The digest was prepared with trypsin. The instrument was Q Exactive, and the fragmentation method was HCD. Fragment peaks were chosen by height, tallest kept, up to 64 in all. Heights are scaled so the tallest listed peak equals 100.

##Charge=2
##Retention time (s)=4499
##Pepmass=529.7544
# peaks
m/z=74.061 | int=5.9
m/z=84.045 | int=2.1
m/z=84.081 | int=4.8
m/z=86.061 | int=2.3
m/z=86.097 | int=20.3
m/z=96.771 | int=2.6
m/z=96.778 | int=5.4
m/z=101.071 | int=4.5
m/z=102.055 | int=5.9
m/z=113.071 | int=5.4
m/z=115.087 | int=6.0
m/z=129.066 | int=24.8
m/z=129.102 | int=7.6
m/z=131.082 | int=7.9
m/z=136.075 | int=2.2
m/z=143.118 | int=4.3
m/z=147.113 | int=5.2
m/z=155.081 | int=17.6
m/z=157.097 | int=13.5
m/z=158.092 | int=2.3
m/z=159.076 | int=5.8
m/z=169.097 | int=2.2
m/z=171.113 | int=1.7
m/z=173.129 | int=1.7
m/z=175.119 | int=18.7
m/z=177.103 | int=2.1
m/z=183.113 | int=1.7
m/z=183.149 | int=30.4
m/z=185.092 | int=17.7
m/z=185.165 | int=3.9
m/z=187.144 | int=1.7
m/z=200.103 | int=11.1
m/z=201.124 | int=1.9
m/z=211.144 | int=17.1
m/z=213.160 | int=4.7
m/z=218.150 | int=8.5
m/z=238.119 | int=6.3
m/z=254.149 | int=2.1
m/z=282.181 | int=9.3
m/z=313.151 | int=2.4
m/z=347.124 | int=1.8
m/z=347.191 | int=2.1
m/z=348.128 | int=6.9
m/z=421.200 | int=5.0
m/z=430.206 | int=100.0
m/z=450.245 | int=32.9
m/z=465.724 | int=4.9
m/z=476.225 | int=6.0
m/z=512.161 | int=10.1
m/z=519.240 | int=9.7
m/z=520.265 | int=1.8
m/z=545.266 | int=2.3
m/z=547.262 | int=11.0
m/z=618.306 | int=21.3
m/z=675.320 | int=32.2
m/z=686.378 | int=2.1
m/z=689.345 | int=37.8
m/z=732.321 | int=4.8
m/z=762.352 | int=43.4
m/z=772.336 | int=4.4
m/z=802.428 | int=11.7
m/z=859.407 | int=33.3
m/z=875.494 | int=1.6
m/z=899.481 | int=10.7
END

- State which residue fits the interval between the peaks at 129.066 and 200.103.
  Here the gap is 71.037, a match for alanine (A) with its residue mass of 71.037.

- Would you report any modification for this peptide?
  No.

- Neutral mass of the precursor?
  1057.494 Da, obtained as 2 × (m/z − 1.00728).

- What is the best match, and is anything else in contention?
  AGAPSGAAWDR
Confidence: 99%
Other candidates: nothing close

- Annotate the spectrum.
  * 101.071 = a2
* 129.066 = b2
* 157.097 = int(PS-28)
* 158.092 = y1-17
* 169.097 = int(AP)
* 175.119 = y1
* 185.092 = int(PS)
* 200.103 = b3
* 313.151 = int(GAPS)
* 421.200 = y8-18^2
* 430.206 = y8^2
* 465.724 = y9^2
* 476.225 = y3
* 547.262 = y4
* 675.320 = y6
* 762.352 = y7
* 859.407 = y8
Likely co-fragmented peptide: GTPLAVGDEAK/2 at m/z 529.28, with y1 147.113, b2 159.076, y2 218.150, y3 347.191, y5 519.240, y6 618.306, y7 689.345, y8 802.428, y9 899.481